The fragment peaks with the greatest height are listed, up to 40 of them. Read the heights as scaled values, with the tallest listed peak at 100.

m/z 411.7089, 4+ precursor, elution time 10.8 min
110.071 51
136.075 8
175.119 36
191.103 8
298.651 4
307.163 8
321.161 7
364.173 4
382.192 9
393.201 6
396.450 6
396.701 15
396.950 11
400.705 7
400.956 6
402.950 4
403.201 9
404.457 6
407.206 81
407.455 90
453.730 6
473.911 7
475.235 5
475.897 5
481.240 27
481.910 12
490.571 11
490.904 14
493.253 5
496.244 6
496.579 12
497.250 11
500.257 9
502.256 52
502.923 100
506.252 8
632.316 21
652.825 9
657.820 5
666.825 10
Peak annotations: 175.119 [y1 +R]; 500.257 [y4 +STH]; 453.730 [y7++ +SYR]; 502.256 [y8++ +P]; 632.316 [y10++ +PY]; 473.911 [y11+++ +R]; 502.923 [y12+++ +S]; 191.103 [b3++ +HSR]; 321.161 [b5++ +PY]; 382.192 [b9+++]; 666.825 [b11++ +ST]; 490.571 [b12+++ +H]; 493.253 [y8-H2O++]; 364.173 [b3-NH3]; 657.820 [b11-H2O++]; 407.206 [precursor-H2O++++]; 407.455 [precursor-NH3++++]; 110.071 [H immonium]; 136.075 [Y immonium]; 490.904 [b12+++ iso1]
Match: HSRPYPSYRSTHR, probability 99%
Mods: none
Calculated mass: 1642.8077 Da
Mass error: -0.7 ppm
Bonds covered: 8 of 12
Neutral mass: 1642.806 Da
Order not fixed by the main ion series: P4-Y5, S7-R9, S10-T11

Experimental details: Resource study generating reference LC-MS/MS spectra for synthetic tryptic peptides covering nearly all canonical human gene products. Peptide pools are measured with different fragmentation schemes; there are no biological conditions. Sample details: run type: standard. The experiment used HCD for fragmentation. Sample: chemically synthesised peptides.